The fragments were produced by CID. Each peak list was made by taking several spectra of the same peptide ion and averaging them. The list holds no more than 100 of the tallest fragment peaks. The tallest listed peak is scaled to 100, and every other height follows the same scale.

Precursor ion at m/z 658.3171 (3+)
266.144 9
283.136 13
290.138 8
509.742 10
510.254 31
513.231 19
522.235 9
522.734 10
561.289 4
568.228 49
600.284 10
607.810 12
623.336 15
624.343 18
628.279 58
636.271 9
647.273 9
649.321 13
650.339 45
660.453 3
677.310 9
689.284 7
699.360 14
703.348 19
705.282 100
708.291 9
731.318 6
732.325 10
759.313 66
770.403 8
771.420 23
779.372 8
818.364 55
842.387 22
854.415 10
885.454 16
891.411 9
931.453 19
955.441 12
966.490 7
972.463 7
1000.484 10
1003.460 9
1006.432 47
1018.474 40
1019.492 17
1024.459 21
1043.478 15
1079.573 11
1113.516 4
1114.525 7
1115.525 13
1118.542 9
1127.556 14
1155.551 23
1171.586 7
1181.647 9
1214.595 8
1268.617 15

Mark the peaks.
290.138: y(2)
509.742: y(8)++
513.231: b(9)-NH3++
568.228: y(4)
600.284: a(5)
607.810: y(10)++
628.279: b(5)
703.348: b(12)++
705.282: y(5)
731.318: a(6)
759.313: b(6)
818.364: y(6)
842.387: b(14)++
931.453: y(7)
955.441: b(8)
1000.484: y(8)-H2O
1018.474: y(8)
1019.492: y(8) isotope
1024.459: b(9)-H2O
1127.556: a(10)
1155.551: b(10)
1214.595: y(10)
1268.617: b(11)

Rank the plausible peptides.
MRPNEMPVSLIHYDDR
Estimated confidence: 0.99